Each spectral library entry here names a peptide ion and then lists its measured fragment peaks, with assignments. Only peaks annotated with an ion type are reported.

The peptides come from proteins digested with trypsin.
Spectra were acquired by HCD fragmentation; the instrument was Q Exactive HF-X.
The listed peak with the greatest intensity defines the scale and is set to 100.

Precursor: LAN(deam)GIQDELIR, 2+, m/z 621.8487
{101.073, 9} (Imm-Q)
{102.057, 11} (Imm-E)
{157.136, 72} (a(2))
{175.121, 35} (y(1))
{185.131, 52} (b(2))
{244.095, 10} (int AN(deam)G)
{286.143, 14} (int N(deam)GI)
{288.207, 9} (y(2))
{329.186, 14} (a(4))
{357.182, 16} (b(4))
{387.212, 6} (y(6)++)
{401.292, 13} (y(3))
{414.202, 7} (int N(deam)GIQ)
{443.754, 11} (y(7)++)
{529.783, 17} (y(9)++)
{565.305, 32} (y(10)++)
{645.364, 53} (y(5))
{755.410, 8} (y(6)-H2O)
{756.401, 11} (y(6)-NH3)
{773.426, 86} (y(6))
{943.533, 22} (y(8))
{1041.537, 11} (y(9)-NH3)
{1058.560, 100} (y(9))
How sure: 0.99

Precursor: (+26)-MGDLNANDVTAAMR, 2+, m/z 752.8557
{104.055, 5} (Imm-M)
{130.070, 16} (a(1))
{158.064, 3} (b(1))
{175.121, 16} (y(1))
{183.114, 2} (int VT-H2O)
{187.092, 6} (a(2))
{200.141, 3} (int LN-CO)
{201.125, 4} (int VT)
{215.088, 12} (b(2))
{228.137, 10} (int LN)
{306.163, 8} (y(2))
{330.116, 100} (b(3))
{377.201, 8} (y(3))
{415.207, 22} (a(4))
{443.202, 13} (b(4))
{448.239, 9} (y(4))
{540.216, 3} (b(5)-NH3)
{549.288, 19} (y(5))
{557.242, 13} (b(5))
{628.283, 13} (b(6))
{648.357, 15} (y(6))
{763.386, 13} (y(7))
{860.405, 4} (y(8)-NH3)
{877.431, 29} (y(8))
{948.468, 31} (y(9))
{1045.488, 10} (y(10)-NH3)
{1062.512, 33} (y(10))
{1290.632, 3} (y(12))
{1291.628, 4} (y(12) 13C)
How sure: 0.90

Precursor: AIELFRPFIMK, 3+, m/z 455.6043
{101.109, 1} (Imm-K)
{102.056, 2} (Imm-E)
{104.054, 14} (Imm-M)
{120.083, 7} (Imm-F)
{129.104, 19} (y(1)-H2O)
{130.088, 17} (y(1)-NH3)
{147.115, 28} (y(1))
{157.136, 100} (a(2))
{185.131, 21} (b(2))
{215.142, 12} (int IE-CO)
{217.138, 3} (int PF-CO)
{225.126, 1} (int IE-H2O)
{243.138, 6} (int IE)
{245.132, 3} (int PF)
{260.146, 3} (y(2)-H2O)
{278.157, 20} (y(2))
{314.176, 3} (b(3))
{358.219, 1} (int PFI)
{391.242, 2} (y(3))
{396.239, 2} (y(6)++)
{469.772, 6} (y(7)++)
{526.316, 14} (y(8)++)
{546.311, 4} (int ELFR)
{548.308, 1} (int FRPF)
{581.833, 9} (y(9)-H2O++)
{590.838, 41} (y(9)++)
{635.365, 5} (y(5))
{647.380, 5} (y(10)++)
{938.540, 6} (y(7))
{1051.619, 2} (y(8))
How sure: 0.99

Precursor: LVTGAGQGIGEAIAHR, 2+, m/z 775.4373
{101.073, 2} (Imm-Q)
{159.078, 6} (int TG)
{171.115, 3} (int GI)
{175.121, 29} (y(1))
{185.167, 51} (a(2))
{186.090, 4} (int GQ)
{201.125, 5} (int VT)
{213.162, 43} (b(2))
{230.117, 13} (int TGA)
{287.139, 6} (int TGAG)
{299.177, 3} (int QGI)
{312.182, 23} (y(2))
{314.148, 3} (int GAGQ)
{314.211, 10} (b(3))
{329.186, 6} (int VTGA)
{353.222, 7} (b(4)-H2O)
{371.235, 6} (b(4))
{383.220, 48} (y(3))
{414.276, 10} (a(5))
{424.260, 5} (b(5)-H2O)
{442.272, 14} (b(5))
{471.301, 4} (a(6))
{481.285, 4} (b(6)-H2O)
{496.306, 14} (y(4))
{499.292, 7} (b(6))
{517.282, 3} (y(10)-H2O++)
{517.782, 3} (y(10)-NH3++)
{526.294, 3} (y(10)++)
{546.290, 2} (y(11)-NH3++)
{554.803, 16} (y(11)++)
{590.323, 10} (y(12)++)
{599.357, 2} (a(7))
{609.342, 5} (b(7)-H2O)
{610.330, 5} (b(7)-NH3)
{618.833, 25} (y(13)++)
{627.354, 8} (b(7))
{660.354, 15} (y(14)-H2O++)
{660.850, 18} (y(14)-NH3++)
{666.367, 5} (b(8)-H2O)
{669.358, 100} (y(14)++)
{684.377, 9} (b(8))
{696.390, 10} (y(6))
{709.892, 2} (y(15)-H2O++)
{710.379, 2} (y(15)-NH3++)
{718.894, 9} (y(15)++)
{736.386, 2} (y(7)-NH3)
{753.410, 87} (y(7))
{766.430, 28} (p-H2O++)
{769.469, 3} (a(9))
{779.448, 6} (b(9)-H2O)
{797.462, 7} (b(9))
{866.496, 19} (y(8))
{923.517, 73} (y(9))
{1034.545, 5} (y(10)-NH3)
{1051.575, 18} (y(10))
{1091.570, 6} (y(11)-NH3)
{1108.599, 59} (y(11))
{1167.659, 2} (b(13))
{1179.635, 12} (y(12))
{1236.657, 23} (y(13))
{1238.683, 3} (b(14))
{1320.685, 3} (y(14)-NH3)
{1337.708, 31} (y(14))
{1375.748, 3} (b(15))
How sure: 0.99